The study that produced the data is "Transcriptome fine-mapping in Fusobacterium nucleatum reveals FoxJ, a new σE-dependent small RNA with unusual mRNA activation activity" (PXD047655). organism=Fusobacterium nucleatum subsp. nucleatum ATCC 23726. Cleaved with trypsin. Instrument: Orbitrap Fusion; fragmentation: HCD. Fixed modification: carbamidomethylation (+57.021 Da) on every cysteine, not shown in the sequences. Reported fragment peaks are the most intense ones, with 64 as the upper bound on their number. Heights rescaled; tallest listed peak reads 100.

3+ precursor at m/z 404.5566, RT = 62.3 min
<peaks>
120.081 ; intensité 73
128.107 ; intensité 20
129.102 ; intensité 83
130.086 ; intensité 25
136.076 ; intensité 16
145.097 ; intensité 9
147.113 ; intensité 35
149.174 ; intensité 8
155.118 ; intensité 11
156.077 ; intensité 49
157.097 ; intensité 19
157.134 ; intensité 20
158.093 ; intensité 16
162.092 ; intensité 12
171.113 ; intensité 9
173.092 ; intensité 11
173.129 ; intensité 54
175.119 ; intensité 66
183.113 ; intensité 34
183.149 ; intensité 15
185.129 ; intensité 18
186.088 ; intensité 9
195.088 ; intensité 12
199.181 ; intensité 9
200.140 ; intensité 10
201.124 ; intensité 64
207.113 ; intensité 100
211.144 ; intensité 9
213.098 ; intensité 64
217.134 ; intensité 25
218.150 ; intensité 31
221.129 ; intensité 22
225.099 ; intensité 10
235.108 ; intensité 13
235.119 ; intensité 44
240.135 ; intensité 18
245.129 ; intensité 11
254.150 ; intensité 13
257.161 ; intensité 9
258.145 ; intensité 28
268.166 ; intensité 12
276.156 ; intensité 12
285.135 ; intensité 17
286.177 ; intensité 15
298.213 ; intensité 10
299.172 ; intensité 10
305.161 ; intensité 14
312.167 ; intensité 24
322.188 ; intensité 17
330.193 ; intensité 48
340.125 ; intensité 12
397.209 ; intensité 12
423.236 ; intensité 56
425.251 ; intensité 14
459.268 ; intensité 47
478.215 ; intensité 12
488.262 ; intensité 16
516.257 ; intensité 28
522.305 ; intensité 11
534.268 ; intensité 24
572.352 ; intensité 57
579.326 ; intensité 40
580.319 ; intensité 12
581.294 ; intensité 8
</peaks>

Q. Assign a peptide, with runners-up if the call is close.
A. HPIGEVGVTFR [99%]

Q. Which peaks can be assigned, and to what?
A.
Imm-F	120.081
y1-NH3	158.093
y1	175.119
b2	235.119
int GVT-H2O	240.135
int GVT	258.145
int PIG	268.166
y2-NH3	305.161
y2	322.188
b3-H2O	330.193
int PIGE	397.209
y3	423.236
b5-H2O	516.257
y4	522.305
b5	534.268
y5	579.326

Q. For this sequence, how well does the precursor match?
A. Referenced to the computed m/z of 404.5559, the error is +1.7 ppm.

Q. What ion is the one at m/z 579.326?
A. Peak at m/z 579.326, assigned y5: the last 5 residues (GVTFR), charge 1+.